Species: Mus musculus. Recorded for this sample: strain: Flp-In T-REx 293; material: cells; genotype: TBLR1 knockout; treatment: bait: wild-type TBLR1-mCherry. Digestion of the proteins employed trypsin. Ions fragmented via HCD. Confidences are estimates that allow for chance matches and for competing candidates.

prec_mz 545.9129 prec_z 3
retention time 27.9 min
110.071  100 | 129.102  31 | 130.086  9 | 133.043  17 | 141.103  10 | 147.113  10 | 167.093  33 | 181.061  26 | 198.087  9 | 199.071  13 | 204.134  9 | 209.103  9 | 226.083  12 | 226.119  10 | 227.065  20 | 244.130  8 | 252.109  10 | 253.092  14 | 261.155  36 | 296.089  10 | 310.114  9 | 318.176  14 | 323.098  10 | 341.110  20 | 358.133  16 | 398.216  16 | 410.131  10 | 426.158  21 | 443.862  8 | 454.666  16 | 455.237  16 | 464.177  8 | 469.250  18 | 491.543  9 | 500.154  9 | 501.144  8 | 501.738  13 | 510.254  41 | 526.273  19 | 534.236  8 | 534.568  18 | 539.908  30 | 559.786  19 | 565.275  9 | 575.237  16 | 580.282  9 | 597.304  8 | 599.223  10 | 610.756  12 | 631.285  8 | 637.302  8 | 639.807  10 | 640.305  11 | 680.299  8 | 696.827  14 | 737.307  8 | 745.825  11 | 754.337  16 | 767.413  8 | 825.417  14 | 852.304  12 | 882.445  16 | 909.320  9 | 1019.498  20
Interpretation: QDNC(cam)VHDLQAH(cam)NK (0.35) / QDNC(cam)VH(cam)DLQAHNK (0.20) / QDNC(cam)VHD(cam)LQAHNK (0.05)
Neutral mass: 1634.717 Da
Peak labels for the first candidate: y1 (147.113), y2 (261.155), y3 (455.237), y4 (526.273), y6 (767.413), y7 (882.445), y8 (1019.498), y8^2 (510.254), y9^2 (559.786), y10^2 (639.807), y11^2 (696.827), y12^2 (754.337), b3 (358.133), y1-18 (129.102), y1-17 (130.086), y2-17 (244.130), y5-17 (637.302), y8-17^2 (501.738), y10-17^2 (631.285), y12-17^2 (745.825), b2-18 (226.083), b2-17 (227.065), b3-17 (341.110), b4-18 (500.154), b4-17 (501.144), b5-18 (599.223), b7-17 (852.304), b7-18^2 (426.158), prec-18^3 (539.908), internal HD (253.092), imm H (110.071), imm C(cam) (133.043), y10^2 M+1 (640.305)